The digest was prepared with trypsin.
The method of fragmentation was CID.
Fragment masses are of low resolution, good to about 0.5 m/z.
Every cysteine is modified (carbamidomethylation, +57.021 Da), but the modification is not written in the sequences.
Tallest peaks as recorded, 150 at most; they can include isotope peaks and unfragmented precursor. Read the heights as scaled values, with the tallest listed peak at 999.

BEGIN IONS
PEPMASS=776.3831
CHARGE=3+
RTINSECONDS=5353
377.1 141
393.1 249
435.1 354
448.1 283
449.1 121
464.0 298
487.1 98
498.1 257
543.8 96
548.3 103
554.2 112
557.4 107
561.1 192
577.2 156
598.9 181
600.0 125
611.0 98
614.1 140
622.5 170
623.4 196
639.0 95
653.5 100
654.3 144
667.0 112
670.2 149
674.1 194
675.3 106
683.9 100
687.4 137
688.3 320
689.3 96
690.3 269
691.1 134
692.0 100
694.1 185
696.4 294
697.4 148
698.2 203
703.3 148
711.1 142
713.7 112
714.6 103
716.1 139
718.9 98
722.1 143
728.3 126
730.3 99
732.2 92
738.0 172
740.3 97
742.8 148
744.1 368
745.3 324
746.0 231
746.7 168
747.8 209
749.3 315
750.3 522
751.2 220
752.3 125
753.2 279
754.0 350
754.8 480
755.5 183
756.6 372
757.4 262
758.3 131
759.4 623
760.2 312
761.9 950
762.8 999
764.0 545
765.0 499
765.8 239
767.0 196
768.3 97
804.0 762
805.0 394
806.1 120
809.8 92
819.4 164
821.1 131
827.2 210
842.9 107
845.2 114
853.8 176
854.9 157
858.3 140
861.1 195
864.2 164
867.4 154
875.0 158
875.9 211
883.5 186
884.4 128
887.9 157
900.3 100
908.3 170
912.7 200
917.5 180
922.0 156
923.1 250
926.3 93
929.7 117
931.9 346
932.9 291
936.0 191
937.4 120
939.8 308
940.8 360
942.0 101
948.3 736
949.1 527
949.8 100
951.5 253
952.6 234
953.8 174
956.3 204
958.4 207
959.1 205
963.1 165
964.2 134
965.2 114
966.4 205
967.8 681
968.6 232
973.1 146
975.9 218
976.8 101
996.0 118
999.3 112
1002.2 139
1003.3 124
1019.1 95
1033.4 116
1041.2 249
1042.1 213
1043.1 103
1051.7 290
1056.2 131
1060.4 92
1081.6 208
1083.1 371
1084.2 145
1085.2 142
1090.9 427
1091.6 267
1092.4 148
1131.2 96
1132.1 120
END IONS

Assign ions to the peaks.
y(3)	393.1
y(10)^2+	598.9
b(12)^2+	688.3
y(6)	690.3
b(13)^2+	746.0
y(13)^2+	762.8
b(17)^2+	967.8
b(19)^2+	1090.9

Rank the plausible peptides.
- KQDDGPYPTELMDFLIAM(+15.99)VK (prob. 90%)
- KQDDGPYPTELM(+15.99)DFLIAMVK (prob. 5%)